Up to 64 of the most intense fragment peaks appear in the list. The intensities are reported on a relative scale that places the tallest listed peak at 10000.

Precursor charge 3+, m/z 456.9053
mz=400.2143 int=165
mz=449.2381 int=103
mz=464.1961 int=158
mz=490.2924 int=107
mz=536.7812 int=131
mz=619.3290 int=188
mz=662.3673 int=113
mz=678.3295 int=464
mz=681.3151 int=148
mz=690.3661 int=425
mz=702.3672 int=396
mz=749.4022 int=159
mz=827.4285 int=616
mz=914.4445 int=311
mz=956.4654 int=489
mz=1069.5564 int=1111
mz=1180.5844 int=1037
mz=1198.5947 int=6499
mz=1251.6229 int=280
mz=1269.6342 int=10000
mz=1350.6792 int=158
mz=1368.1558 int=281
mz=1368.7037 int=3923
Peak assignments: 490.2924 y3 | 619.3290 y4 | 690.3661 y5 | 827.4285 y6 | 956.4654 y7 | 1069.5564 y8 | 1180.5844 y9-H2O | 1198.5947 y9 | 1251.6229 y10-H2O | 1269.6342 y10 | 1368.7037 precursor
Best hit: VAEIEHAEK(hib)EK
Confidence in the match: 0.90
Runners-up: n/a
Chemical formula: C59H97N15O22
Monoisotopic mass: 1367.6933 Da
Precursor mass error: +0.6 ppm
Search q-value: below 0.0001
Source protein: T-complex protein 1 subunit beta (Cct2, P80314)
Residues: 264-274
Taxon: Mus musculus
Order taken from the database: K9-K11

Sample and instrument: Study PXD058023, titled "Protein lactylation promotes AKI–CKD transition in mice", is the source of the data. Species of origin: Mus musculus. Conditions of this sample: material: kidney. The proteins underwent trypsin digestion. The experiment used timsTOF Pro as its mass spectrometer. The software merged each recognised isotope cluster into one peak at charge 1.